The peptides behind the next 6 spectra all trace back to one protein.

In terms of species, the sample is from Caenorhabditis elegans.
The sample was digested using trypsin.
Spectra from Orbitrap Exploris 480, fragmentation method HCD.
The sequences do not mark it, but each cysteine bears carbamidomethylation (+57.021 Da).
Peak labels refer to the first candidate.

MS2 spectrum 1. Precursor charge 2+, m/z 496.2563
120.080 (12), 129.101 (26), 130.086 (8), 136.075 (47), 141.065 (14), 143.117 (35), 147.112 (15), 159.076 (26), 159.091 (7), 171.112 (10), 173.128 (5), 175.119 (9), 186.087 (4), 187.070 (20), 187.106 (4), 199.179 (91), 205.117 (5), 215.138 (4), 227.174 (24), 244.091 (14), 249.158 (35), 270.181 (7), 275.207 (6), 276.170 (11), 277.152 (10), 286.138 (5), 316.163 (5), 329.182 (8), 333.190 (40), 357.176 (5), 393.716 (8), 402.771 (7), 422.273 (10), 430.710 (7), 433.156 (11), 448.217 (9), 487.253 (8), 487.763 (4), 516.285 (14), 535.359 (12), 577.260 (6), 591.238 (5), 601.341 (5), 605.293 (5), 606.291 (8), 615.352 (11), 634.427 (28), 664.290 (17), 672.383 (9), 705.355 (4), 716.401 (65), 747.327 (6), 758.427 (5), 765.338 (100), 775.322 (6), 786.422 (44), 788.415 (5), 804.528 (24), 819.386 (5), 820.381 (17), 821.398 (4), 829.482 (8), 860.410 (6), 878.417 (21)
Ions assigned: {"y6": 765.34, "a2": 199.18, "y2": 333.19, "y1-H2O": 129.10, "b2": 227.17, "y7": 878.42, "y5": 664.29, "y1": 147.11, "internal TSED": 433.16, "y3": 448.22, "y1-NH3": 130.09, "prec-H2O^2": 487.25, "imm W": 159.09, "y7-H2O^2": 430.71, "y4": 577.26, "y6-H2O": 747.33, "y7-H2O": 860.41, "y2-NH3": 316.16}
Likeliest peptide: LLTSEDWK (confidence 0.99)

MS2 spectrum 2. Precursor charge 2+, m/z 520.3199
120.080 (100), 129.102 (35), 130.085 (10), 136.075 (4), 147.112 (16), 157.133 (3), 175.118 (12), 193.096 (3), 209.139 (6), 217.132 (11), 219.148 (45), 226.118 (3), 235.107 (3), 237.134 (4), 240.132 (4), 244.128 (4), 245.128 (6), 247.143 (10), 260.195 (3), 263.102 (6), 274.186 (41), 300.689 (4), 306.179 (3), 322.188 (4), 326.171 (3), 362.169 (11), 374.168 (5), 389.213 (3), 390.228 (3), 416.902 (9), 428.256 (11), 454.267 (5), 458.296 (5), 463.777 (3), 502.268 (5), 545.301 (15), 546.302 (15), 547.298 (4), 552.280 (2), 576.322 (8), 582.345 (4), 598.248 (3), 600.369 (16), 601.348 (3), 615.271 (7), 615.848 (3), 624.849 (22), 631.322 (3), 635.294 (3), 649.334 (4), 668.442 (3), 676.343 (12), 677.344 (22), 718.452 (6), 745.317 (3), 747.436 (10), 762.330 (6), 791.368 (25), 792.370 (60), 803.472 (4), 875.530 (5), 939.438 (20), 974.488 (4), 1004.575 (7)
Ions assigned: {"imm F": 120.08, "y1-H2O": 129.10, "y1": 147.11, "y7^2": 428.26, "y1-NH3": 130.09, "y6": 718.45, "y4": 458.30, "b8-H2O": 875.53, "b3": 322.19, "b5": 582.35, "a2": 157.13, "y8^2": 463.78, "y2": 260.20}
Likeliest peptide: LAHFLPTLK (confidence 0.99)

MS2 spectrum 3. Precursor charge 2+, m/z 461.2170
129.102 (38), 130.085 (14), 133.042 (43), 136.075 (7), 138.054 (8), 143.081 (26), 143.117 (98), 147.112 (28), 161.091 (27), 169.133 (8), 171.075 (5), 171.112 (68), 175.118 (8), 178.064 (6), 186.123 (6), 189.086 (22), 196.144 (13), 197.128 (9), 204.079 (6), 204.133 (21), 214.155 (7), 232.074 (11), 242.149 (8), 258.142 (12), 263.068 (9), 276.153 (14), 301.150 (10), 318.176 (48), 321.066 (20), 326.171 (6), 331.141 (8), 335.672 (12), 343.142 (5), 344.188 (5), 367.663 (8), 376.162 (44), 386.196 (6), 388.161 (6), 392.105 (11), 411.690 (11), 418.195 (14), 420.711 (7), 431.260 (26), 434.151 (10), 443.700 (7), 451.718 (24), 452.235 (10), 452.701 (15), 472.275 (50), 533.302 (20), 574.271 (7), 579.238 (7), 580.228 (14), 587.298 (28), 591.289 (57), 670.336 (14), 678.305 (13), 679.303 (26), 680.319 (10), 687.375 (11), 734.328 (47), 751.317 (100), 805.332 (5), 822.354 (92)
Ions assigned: {"y6": 751.32, "a2": 143.12, "y7": 822.35, "b2": 171.11, "y5": 591.29, "y3": 318.18, "y6^2": 376.16, "imm C(cam)": 133.04, "y1-H2O": 129.10, "y1": 147.11, "y4": 431.26, "y2": 204.13, "internal CC": 321.07, "prec-NH3^2": 452.70, "y1-NH3": 130.09, "internal ACC": 392.11, "internal AC": 232.07, "y3-NH3": 301.15, "internal CCI": 434.15, "b3": 331.14, "y2-H2O": 186.12, "internal AC-CO": 204.08, "internal CIN": 388.16, "y7-NH3": 805.33}
Likeliest peptide: VACCINGK (confidence 0.99)

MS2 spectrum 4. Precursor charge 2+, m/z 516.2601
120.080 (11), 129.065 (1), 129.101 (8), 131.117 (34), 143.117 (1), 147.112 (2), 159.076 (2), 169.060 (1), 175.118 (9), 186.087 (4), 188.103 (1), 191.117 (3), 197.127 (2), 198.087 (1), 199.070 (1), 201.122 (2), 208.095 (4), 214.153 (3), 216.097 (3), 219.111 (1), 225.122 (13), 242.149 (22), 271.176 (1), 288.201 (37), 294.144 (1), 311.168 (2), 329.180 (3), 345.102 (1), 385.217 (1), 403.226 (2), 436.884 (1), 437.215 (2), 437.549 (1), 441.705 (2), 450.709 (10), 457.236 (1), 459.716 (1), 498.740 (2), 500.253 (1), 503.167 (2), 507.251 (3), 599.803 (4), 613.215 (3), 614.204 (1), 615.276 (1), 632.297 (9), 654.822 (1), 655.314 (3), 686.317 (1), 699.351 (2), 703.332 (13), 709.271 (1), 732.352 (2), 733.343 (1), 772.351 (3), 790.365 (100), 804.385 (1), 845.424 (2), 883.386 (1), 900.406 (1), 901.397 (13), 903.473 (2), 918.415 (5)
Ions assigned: {"y7": 790.37, "y2": 288.20, "b2": 242.15, "b2-NH3": 225.12, "y6": 703.33, "y8-NH3": 901.40, "y8-H2O^2": 450.71, "y1": 175.12, "y5": 632.30, "y8": 918.42, "y7-H2O": 772.35, "b3": 329.18, "prec-H2O^2": 507.25, "internal QS": 216.10, "a2": 214.15, "b3-H2O": 311.17, "internal SA": 159.08, "y3": 403.23, "y8-H2O": 900.41, "internal QS-H2O": 198.09, "y3-H2O": 385.22, "y5-NH3": 615.28, "internal DND": 345.10, "internal QS-CO": 188.10, "y8^2": 459.72, "y2-NH3": 271.18}
Likeliest peptide: LQSADNDIR (confidence 0.99)

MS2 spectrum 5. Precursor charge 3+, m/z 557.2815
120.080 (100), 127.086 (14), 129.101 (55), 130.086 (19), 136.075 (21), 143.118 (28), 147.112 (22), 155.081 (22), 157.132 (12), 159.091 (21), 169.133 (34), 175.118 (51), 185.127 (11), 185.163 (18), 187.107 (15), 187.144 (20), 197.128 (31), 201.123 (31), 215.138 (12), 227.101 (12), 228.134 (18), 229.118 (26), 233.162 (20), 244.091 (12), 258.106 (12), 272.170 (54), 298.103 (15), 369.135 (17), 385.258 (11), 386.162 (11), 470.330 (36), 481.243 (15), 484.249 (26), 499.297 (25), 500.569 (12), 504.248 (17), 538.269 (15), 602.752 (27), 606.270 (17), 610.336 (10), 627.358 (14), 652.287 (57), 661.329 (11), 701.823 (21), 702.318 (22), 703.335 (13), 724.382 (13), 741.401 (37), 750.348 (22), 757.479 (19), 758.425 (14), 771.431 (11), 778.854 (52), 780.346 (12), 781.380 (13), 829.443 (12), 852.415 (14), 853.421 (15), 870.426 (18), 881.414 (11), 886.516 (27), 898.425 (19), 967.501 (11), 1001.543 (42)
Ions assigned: {"imm F": 120.08, "y2": 272.17, "y1": 175.12, "y6": 741.40, "y8^2": 484.25, "y4": 499.30, "y7": 870.43, "b4-NH3": 369.14, "y9-NH3^2": 504.25, "y7-NH3": 853.42, "b5-H2O": 481.24, "b3-NH3": 298.10, "y5": 627.36, "y6-NH3": 724.38, "b7": 703.34, "internal DAA": 258.11, "b2": 244.09, "b4": 386.16, "y8": 967.50, "y3": 385.26, "y5-NH3": 610.34}
Likeliest peptide: QDAALFGPENQNLPR (confidence 0.99)

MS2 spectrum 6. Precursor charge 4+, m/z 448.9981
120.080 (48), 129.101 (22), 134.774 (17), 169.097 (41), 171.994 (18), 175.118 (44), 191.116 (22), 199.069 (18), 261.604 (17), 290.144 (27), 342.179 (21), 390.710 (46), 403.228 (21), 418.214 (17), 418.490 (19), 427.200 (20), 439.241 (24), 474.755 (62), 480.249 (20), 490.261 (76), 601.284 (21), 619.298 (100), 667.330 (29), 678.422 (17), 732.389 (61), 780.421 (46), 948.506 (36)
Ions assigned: {"y5": 619.30, "y4": 490.26, "b9^2": 474.76, "y6": 732.39, "b7^2": 390.71, "b7": 780.42, "y1": 175.12, "internal PA": 169.10, "b9": 948.51, "b6": 667.33, "y2": 290.14, "b8^2": 439.24, "y3": 403.23, "y5-H2O": 601.28}
Likeliest peptide: KCHAAVIPALLESLDR (confidence 0.99)

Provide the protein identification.
Importin N-terminal domain-containing protein (imb-3, Q9N5V3).

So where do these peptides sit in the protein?
LQSADNDIR (13-21), LAHFLPTLK (161-169), VACCINGK (343-350), LLTSEDWK (363-370), KCHAAVIPALLESLDR (434-449), QDAALFGPENQNLPR (1016-1030).

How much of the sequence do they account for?
6%, that is 65 of 1092 residues.